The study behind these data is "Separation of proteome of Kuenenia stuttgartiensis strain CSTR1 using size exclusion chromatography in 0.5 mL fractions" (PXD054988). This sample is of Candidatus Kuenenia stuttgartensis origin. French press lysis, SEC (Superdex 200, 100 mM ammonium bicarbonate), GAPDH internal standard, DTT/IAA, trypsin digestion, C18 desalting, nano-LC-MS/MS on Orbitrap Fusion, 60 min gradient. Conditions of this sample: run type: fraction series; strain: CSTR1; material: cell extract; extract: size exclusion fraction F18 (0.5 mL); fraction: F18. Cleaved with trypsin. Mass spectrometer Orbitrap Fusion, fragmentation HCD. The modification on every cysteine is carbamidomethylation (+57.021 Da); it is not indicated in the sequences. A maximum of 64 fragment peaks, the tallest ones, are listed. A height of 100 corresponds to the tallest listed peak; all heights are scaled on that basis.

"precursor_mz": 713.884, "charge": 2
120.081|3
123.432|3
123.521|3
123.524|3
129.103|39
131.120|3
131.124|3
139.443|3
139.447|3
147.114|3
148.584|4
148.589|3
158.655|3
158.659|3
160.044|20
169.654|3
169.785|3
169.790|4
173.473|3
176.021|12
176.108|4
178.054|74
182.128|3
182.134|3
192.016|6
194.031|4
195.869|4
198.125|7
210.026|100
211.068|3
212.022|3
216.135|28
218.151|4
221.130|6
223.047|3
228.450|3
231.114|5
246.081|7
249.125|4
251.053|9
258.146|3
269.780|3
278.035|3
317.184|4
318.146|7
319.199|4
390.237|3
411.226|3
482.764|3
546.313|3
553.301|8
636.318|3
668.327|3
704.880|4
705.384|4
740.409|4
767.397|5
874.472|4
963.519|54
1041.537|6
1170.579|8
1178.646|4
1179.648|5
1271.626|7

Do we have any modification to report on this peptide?
No modifications to list.

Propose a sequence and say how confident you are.
FTSKPVVDYATAK
Confidence: 0.99

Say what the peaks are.
120.08	F immonium
129.10	y1-H2O
147.11	y1
218.15	y2
221.13	a2
231.11	b2-H2O
249.13	b2
317.18	internal TSK
318.15	b3-H2O
319.20	y3
390.24	y4
411.23	internal PVVD
546.31	y10++
553.30	y5
668.33	y6
704.88	precursor-H2O++
705.38	precursor-H2O++ M+1
767.40	y7
874.47	b8
963.52	y9
1178.65	y11
1179.65	y11 M+1